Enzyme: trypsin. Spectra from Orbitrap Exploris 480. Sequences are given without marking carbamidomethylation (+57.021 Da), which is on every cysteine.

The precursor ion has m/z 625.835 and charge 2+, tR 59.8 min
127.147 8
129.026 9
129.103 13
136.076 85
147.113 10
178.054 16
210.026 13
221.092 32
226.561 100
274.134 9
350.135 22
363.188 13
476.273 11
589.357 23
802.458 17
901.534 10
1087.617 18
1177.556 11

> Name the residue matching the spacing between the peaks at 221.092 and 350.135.
Difference 129.043, in line with glutamate (E) (residue mass 129.043).

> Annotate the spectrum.
mz,ion
147.113,y1+
363.188,y3+
476.273,y4+
589.357,y5+
901.534,y8+
221.092,b2+
350.135,b3+
129.103,y1-H2O+
136.076,Y immonium

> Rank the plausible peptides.
YGEVNVLLSEK
Est. probability: 0.99
Next best: n/a

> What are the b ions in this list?
b2 and b3.